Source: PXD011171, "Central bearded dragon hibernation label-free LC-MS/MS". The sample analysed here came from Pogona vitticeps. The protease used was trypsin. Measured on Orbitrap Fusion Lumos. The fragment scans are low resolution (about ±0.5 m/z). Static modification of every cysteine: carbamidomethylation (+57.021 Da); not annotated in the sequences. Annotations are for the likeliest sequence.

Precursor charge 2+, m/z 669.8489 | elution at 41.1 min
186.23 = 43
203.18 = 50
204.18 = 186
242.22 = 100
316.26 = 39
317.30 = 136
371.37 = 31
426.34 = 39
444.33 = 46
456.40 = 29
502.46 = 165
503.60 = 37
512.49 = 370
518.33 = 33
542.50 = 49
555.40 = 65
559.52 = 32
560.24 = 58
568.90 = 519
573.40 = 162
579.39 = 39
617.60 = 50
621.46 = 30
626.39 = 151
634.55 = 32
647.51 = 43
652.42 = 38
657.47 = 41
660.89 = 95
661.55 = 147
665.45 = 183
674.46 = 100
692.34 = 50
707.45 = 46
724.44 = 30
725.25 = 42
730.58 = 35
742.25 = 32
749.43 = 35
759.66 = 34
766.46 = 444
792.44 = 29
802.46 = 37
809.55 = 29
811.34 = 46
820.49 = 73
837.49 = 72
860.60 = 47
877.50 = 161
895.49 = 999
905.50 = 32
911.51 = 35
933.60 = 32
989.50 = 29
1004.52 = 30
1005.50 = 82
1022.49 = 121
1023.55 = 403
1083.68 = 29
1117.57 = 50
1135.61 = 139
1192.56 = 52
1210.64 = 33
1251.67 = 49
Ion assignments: 186.23 [y2-H2O], 203.18 [b2], 204.18 [y2], 316.26 [b3], 317.30 [y3], 426.34 [b4-H2O], 444.33 [b4], 502.46 [y5], 503.60 [y5+i], 512.49 [y9(2+)], 555.40 [b5-H2O], 568.90 [y10(2+)], 573.40 [b5], 626.39 [y11(2+)], 660.89 [p-H2O(2+)], 665.45 [y6], 674.46 [b6], 749.43 [y7-NH3], 766.46 [y7], 820.49 [b7-NH3], 837.49 [b7], 877.50 [b8-NH3 or y8-H2O], 895.49 [y8], 1004.52 [b9-H2O], 1005.50 [b9-NH3], 1022.49 [b9], 1023.55 [y9], 1117.57 [b10-H2O], 1135.61 [b10], 1192.56 [b11], 1251.67 [y11]
Suggested sequence: SDLKETYGQLGK 0.99
Modified residues: none; Precursor mass error: +0.4 ppm; Matched intensity: 78%; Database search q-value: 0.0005; Precursor neutral mass: 1337.683 Da; Residues whose order the peaks leave open: G8-Q9